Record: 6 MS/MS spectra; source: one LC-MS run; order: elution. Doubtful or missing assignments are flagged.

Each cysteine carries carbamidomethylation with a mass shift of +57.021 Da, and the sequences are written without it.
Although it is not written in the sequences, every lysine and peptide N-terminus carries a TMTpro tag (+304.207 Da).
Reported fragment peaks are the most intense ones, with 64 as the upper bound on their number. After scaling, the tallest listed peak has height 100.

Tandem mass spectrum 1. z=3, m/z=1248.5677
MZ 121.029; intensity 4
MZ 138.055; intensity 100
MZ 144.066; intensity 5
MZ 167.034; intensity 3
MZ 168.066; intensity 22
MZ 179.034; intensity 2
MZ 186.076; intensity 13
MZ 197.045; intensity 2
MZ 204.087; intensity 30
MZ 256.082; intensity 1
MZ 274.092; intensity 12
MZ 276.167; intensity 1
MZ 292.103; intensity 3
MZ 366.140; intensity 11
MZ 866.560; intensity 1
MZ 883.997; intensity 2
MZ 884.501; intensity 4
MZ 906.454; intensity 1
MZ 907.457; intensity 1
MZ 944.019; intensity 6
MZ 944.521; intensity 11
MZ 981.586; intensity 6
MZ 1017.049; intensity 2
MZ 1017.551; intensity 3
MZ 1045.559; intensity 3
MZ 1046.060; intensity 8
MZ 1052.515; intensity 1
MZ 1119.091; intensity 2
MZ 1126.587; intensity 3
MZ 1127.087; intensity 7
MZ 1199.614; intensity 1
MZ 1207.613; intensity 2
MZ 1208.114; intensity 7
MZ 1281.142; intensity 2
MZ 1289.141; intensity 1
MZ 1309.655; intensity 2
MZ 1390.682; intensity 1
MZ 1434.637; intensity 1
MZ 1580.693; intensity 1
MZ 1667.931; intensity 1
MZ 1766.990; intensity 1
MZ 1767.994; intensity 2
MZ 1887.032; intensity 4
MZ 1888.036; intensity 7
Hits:
#1 KEDALN(HexNAc4Hex5Fuc1NeuAc1)ETR: fairly high, 90%
Explained peaks:
- 276.17: y2
- 866.56: b2
- 981.59: b3
- 138.06: HexNAc fragment oxonium
- 144.07: HexNAc fragment oxonium
- 168.07: HexNAc-2H2O oxonium
- 186.08: HexNAc-H2O oxonium
- 204.09: HexNAc oxonium
- 274.09: NeuAc-H2O oxonium
- 292.10: NeuAc oxonium
- 366.14: HexHexNAc oxonium
- 944.02: Y1^2
- 1017.05: Y1+Fuc^2
- 1045.56: Y2^2
- 1126.59: Y3^2
- 1207.61: Y4^2
- 1887.03: Y1
- 944.52: Y1^2 M+1
- 1017.55: Y1+Fuc^2 M+1
- 1888.04: Y1 M+1

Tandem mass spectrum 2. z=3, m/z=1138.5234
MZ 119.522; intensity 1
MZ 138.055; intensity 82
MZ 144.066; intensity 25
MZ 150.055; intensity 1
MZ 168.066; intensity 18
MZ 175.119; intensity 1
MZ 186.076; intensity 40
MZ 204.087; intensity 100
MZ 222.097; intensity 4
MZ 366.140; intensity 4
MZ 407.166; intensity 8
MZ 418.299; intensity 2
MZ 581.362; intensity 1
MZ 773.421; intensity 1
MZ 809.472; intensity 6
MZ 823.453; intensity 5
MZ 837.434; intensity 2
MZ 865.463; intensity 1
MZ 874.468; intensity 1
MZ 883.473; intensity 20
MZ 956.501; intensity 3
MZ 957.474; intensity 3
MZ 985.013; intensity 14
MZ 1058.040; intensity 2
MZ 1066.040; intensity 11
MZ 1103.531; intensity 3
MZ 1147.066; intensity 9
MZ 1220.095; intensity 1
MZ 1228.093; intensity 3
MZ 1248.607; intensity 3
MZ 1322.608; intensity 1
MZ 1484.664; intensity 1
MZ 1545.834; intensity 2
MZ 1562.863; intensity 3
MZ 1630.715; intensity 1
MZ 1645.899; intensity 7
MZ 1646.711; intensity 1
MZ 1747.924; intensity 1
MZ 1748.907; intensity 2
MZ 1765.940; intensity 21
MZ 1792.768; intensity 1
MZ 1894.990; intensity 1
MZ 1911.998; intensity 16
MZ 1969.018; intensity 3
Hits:
#1 LYLDHNN(HexNAc6Hex3Fuc1)LTR: fairly high, 90%
Explained peaks:
- 175.12: y1
- 418.30: b1
- 581.36: b2
- 809.47: b4
- 138.06: HexNAc fragment oxonium
- 144.07: HexNAc fragment oxonium
- 168.07: HexNAc-2H2O oxonium
- 186.08: HexNAc-H2O oxonium
- 204.09: HexNAc oxonium
- 366.14: HexHexNAc oxonium
- 883.47: Y1^2
- 956.50: Y1+Fuc^2
- 985.01: Y2^2
- 1058.04: Y2+Fuc^2
- 1066.04: Y3^2
- 1147.07: Y4^2
- 1228.09: Y5^2
- 1562.86: Y0
- 1765.94: Y1
- 1912.00: Y1+Fuc
- 1969.02: Y2

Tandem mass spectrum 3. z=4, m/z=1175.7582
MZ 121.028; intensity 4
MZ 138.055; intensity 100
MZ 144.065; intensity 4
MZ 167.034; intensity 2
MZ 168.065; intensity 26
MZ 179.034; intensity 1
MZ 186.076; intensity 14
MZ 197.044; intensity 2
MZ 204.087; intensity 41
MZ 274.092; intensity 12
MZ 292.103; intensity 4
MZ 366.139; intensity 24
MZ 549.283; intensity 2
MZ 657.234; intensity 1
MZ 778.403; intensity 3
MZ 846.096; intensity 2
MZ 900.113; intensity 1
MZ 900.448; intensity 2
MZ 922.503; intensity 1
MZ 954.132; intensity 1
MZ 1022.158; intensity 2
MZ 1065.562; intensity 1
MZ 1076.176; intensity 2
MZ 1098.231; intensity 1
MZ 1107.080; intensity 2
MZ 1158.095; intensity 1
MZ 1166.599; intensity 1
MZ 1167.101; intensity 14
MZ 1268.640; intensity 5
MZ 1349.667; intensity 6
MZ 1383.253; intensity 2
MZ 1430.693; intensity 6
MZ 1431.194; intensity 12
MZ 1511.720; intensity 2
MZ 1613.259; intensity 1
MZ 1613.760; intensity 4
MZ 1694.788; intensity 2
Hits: no confident match

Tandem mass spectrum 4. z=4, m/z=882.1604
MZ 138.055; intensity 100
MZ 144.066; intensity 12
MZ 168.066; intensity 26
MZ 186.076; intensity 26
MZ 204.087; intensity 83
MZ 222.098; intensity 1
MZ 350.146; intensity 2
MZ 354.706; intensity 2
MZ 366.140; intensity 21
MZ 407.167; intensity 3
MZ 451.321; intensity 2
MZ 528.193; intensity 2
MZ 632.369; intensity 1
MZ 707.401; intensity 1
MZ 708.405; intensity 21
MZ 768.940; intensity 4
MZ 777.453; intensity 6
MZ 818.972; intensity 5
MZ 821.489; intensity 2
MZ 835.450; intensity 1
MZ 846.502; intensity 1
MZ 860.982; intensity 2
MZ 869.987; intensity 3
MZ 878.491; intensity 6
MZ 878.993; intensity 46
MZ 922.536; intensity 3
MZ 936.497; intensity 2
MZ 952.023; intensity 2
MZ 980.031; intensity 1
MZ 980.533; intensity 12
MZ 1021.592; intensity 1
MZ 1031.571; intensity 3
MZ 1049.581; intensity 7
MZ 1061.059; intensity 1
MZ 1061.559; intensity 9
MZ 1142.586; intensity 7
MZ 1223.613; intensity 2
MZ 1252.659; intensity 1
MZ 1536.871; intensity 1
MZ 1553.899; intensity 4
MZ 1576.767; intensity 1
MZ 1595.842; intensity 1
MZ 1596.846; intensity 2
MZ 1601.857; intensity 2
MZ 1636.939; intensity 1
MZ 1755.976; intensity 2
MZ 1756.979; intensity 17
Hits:
#1 GGN(HexNAc5Hex5Fuc1)VTLPCK: fairly high, 90%
Explained peaks:
- 451.32: y1
- 708.41: y3
- 354.71: y3^2
- 821.49: y4
- 922.54: y5
- 632.37: b4
- 846.50: b6
- 138.06: HexNAc fragment oxonium
- 144.07: HexNAc fragment oxonium
- 168.07: HexNAc-2H2O oxonium
- 186.08: HexNAc-H2O oxonium
- 204.09: HexNAc oxonium
- 366.14: HexHexNAc oxonium
- 528.19: Hex2HexNAc oxonium
- 777.45: Y0^2
- 878.99: Y1^2
- 952.02: Y1+Fuc^2
- 980.53: Y2^2
- 1061.56: Y3^2
- 1142.59: Y4^2
- 1223.61: Y5^2
- 1553.90: Y0
- 1756.98: Y1

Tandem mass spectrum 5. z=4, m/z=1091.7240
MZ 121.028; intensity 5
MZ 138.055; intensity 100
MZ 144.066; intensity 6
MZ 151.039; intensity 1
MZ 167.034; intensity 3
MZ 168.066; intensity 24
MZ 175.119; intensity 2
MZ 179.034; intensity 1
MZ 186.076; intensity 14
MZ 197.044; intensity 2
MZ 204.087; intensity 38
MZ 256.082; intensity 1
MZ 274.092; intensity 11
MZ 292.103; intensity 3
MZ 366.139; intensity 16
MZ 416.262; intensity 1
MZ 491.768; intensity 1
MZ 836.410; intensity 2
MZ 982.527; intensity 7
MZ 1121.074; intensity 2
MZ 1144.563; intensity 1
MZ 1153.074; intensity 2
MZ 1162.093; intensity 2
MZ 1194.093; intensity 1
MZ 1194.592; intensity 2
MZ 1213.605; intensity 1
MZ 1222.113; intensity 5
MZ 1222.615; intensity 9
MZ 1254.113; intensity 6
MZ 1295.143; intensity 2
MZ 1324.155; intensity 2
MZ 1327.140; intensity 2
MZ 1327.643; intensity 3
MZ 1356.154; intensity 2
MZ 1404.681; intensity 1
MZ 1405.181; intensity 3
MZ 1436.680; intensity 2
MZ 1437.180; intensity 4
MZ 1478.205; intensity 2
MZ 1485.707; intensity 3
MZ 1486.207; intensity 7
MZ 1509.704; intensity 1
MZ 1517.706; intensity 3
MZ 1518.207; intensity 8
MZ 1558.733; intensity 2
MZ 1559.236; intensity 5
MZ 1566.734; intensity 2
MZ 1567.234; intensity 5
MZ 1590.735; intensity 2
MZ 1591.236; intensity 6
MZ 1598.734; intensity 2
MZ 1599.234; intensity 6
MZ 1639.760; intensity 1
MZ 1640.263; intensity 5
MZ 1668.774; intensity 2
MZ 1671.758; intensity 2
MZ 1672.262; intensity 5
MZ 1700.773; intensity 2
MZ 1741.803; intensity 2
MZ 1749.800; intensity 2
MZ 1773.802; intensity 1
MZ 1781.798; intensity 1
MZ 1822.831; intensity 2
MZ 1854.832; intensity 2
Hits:
#1 RGTFTDCALAN(HexNAc4Hex5Fuc1NeuAc1)M(ox)TEQIR: fairly high, 90%
Explained peaks:
- 175.12: y1
- 416.26: y3
- 982.53: b6
- 491.77: b6^2
- 1213.61: b8
- 138.06: HexNAc fragment oxonium
- 144.07: HexNAc fragment oxonium
- 168.07: HexNAc-2H2O oxonium
- 186.08: HexNAc-H2O oxonium
- 204.09: HexNAc oxonium
- 274.09: NeuAc-H2O oxonium
- 292.10: NeuAc oxonium
- 366.14: HexHexNAc oxonium
- 836.41: Y1^3
- 1254.11: Y1^2
- 1327.14: Y1+Fuc^2
- 1436.68: Y3^2
- 1517.71: Y4^2
- 1598.73: Y5^2
- 1327.64: Y1+Fuc^2 M+1
- 1437.18: Y3^2 M+1
- 1518.21: Y4^2 M+1
- 1599.23: Y5^2 M+1

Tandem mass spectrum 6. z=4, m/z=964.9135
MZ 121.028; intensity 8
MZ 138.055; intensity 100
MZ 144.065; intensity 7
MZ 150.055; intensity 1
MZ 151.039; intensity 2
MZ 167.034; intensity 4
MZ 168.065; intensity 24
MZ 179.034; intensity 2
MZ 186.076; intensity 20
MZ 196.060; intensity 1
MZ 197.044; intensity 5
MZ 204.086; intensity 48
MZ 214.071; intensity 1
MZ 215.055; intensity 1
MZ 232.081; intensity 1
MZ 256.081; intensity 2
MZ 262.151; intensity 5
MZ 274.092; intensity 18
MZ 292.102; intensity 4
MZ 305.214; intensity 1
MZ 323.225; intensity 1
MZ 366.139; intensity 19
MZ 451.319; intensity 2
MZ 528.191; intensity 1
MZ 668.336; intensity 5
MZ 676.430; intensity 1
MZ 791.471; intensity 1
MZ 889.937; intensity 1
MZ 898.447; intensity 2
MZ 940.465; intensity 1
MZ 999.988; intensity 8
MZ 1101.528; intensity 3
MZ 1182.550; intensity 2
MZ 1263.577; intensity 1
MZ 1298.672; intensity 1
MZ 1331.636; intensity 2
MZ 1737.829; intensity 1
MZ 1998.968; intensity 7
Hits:
#1 FENQTGFPPPDSR plus an N-glycan near 2061 Da; its composition is open: fairly high, 90%
Explained peaks:
- 262.15: y2
- 668.34: y6
- 1101.53: y10
- 138.06: HexNAc fragment oxonium
- 144.07: HexNAc fragment oxonium
- 168.07: HexNAc-2H2O oxonium
- 186.08: HexNAc-H2O oxonium
- 204.09: HexNAc oxonium
- 366.14: HexHexNAc oxonium
- 528.19: Hex2HexNAc oxonium
- 898.45: Y0^2
- 999.99: Y1^2
- 1182.55: Y3^2
- 1263.58: Y4^2
- 1998.97: Y1
- 305.21: cleaved tag

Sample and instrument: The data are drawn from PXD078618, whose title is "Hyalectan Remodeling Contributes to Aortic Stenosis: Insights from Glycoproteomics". In terms of species, the sample is from Homo sapiens. Glycoproteomic profiling of human aortic valve leaflets to study extracellular matrix and proteoglycan (hyalectan) remodeling in calcific aortic valve disease. Control valves from transplant donors were compared with noncalcified and calcified regions of diseased valves, multiplexed by TMTpro labelling with a pooled reference channel. Guanidine HCl extracts of valve leaflets; reduction, alkylation, trypsin/LysC digestion, C18 cleanup, TMTpro 16plex labelling, HILIC-Z glycopeptide enrichment into 16 fractions; nanoLC C18 on Orbitrap Ascend with HCD-alt-EThcD. Digest: trypsin. Mass spectrometer Orbitrap Ascend, fragmentation HCD.